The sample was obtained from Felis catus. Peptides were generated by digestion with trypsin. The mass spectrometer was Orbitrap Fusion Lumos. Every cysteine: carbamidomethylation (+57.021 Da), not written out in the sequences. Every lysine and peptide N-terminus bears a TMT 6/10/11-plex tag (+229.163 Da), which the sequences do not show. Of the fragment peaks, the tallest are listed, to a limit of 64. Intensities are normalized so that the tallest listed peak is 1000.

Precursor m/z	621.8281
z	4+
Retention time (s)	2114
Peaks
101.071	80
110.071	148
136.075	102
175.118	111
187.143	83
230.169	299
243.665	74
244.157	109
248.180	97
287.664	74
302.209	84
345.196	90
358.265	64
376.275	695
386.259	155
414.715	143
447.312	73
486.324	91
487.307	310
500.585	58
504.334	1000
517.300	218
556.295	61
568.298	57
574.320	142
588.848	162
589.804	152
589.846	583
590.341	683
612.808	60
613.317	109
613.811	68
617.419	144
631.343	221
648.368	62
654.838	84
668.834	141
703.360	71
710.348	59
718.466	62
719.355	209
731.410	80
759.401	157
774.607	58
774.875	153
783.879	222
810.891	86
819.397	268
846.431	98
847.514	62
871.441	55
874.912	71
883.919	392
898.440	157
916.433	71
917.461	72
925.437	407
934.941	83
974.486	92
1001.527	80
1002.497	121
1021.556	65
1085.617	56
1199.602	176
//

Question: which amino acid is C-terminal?
Lysine (K)

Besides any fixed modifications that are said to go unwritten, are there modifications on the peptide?
No, nothing to report.

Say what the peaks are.
y1 +K (376.275), y2 +Q (504.334), y3 +I (617.419), y4 +T (718.466), y5 +E (847.514), b2 +GV (386.259), b3 +M (517.300), b4 +G (574.320), b5 +G (631.343), b6 +Q (759.401), b7 +S (846.431), b9 +AG (974.486), b11 +PQ (1199.602), b12^2 +H (668.834), b13^2 +T (719.355), b14^2 +E (783.879), b15^2 +A (819.397), b16^2 +E (883.919), y2-H2O (486.324), y2-NH3 (487.307), y2-NH3^2 (244.157), b13-H2O^2 (710.348), b14-H2O^2 (774.875), b15-NH3^2 (810.891), b16-H2O^2 (874.912), b17-H2O^2 (925.437), a2 (358.265), a6 (731.410), immonium Q (101.071), immonium H (110.071), cleaved tag (230.169)

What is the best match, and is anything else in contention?
GVMGGQSAGPQHTEAETIQK
Confidence: secure, 99%

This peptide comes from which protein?
General vesicular transport factor p115 (USO1, A0ABI7X9N0), residues 6 to 25.

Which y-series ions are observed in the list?
y1, y2, y3, y4 and y5.

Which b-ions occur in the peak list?
b2, b3, b4, b5, b6, b7, b9, b11, b12, b13, b14, b15 and b16.